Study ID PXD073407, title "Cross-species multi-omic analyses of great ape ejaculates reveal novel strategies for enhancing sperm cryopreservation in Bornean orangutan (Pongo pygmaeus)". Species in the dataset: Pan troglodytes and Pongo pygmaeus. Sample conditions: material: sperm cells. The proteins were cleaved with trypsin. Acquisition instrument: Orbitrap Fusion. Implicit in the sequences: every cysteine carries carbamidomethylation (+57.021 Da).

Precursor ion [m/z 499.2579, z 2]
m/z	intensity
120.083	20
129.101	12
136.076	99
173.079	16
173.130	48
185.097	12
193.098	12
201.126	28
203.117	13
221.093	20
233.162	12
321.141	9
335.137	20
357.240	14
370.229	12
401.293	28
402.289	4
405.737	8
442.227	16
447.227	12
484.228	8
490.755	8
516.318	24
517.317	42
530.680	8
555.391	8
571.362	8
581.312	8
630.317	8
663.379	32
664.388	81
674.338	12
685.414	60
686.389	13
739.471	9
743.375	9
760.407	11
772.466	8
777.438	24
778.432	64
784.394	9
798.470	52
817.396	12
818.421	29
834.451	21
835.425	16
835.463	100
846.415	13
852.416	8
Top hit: YGNFDILR - 0.99
Modifications: none | Calculated monoisotopic mass: 996.5029 Da | Backbone bonds with an ion: 5 of 7 | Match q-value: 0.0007 | Neutral mass: 996.501 Da
Assignments:
  401.29 y3 +ILR
  516.32 y4 +D
  663.38 y5 +F
  777.44 y6 +N
  834.45 y7 +G
  221.09 b2 +YG
  335.14 b3 +N
  760.41 y6-NH3
  193.10 a2
  120.08 Imm-F
  136.08 Imm-Y